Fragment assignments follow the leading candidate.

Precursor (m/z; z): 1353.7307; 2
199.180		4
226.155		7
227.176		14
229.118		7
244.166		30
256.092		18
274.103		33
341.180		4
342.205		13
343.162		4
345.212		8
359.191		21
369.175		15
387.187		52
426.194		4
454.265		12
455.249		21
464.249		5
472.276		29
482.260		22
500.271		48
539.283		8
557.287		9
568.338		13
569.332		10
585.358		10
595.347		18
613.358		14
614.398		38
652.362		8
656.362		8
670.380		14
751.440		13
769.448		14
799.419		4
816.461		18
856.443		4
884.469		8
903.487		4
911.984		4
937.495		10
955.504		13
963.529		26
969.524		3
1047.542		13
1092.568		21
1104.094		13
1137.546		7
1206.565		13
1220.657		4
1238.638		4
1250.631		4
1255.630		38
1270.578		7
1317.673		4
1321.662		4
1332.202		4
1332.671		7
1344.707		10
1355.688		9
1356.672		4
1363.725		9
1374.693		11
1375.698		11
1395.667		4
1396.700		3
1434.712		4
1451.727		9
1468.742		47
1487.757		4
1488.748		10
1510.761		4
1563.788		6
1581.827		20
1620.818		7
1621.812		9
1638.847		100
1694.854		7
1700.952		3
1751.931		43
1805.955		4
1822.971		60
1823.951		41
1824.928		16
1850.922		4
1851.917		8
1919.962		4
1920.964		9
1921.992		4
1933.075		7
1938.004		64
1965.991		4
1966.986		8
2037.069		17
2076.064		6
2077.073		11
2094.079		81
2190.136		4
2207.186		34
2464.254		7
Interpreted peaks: internal LL-CO at 199.180; y2-H2O at 226.155; internal LL at 227.176; internal DL at 229.118; y2 at 244.166; b3-H2O at 256.092; b3 at 274.103; internal GVDA at 343.162; y3 at 345.212; a4 at 359.191; b4-H2O at 369.175; b4 at 387.187; a5 at 472.276; b5-H2O at 482.260; b5 at 500.271; a6 at 585.358; b6-H2O at 595.347; b6 at 613.358; y5 at 614.398; b7-H2O at 652.362; b7 at 670.380; b8-H2O at 751.440; b8 at 769.448; y7-NH3 at 799.419; y7 at 816.461; b9 at 884.469; y16-NH3(2+) at 903.487; y16(2+) at 911.984; b10-H2O at 937.495; b10 at 955.504; y8 at 963.529; y19(2+) at 1047.542; y9 at 1092.568; y20(2+) at 1104.094; y10 at 1255.630; p-H2O(2+) at 1344.707; y12-NH3 at 1451.727; y12 at 1468.742; y13-H2O at 1563.788; y13 at 1581.827; y14-H2O at 1620.818; y14-NH3 at 1621.812; y14 at 1638.847; y15 at 1751.931; y16-NH3 at 1805.955; y16 at 1822.971; y17-H2O at 1919.962; y17-NH3 at 1920.964; y17 at 1938.004; y18 at 2037.069; y19-H2O at 2076.064; y19-NH3 at 2077.073; y19 at 2094.079; y20-NH3 at 2190.136; y20 at 2207.186
Matches:
1. GTDLLLGVDALGLNVYEFSDRLTPK - probable, 90%
Modifications: none
Calculated monoisotopic mass: 2705.4276 Da
Bond coverage: 18 of 24
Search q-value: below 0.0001
Source protein: FERM domain-containing protein (DPMN_055454, A0A9D4CQT9)
Species: Dreissena polymorpha
Order taken from the database: G1-D3, N14-V15, S19-D20, R21-L22, P24-K25

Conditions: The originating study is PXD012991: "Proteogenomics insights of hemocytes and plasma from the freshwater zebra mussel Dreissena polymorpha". Source organism: Dreissena polymorpha. For digestion, trypsin was used. Mass spectrometer: Q Exactive.